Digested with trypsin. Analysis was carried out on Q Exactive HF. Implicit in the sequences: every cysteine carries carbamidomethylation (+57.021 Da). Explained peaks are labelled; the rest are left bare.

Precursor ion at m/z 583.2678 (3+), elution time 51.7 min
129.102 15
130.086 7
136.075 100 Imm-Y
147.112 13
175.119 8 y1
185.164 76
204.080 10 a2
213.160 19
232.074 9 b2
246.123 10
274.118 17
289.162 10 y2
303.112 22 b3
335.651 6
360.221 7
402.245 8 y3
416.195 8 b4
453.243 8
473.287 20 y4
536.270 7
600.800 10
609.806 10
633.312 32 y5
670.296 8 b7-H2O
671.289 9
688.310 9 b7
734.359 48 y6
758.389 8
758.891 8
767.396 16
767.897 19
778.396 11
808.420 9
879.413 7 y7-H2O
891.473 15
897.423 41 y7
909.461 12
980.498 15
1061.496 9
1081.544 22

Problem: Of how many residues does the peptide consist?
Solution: The peptide has 15 residues.

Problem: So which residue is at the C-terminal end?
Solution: Arginine (R).

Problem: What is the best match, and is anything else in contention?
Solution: CAAIANSYYTCAINR 99%
Further peaks fit a co-eluting peptide: LVTTLHTATGYDLNVK/3 at m/z 582.65, with y1 at 147.11 | b2 at 213.16 | y3 at 360.22 | y7 at 808.42 | y8 at 909.46 | y9 at 980.50 | y10 at 1081.54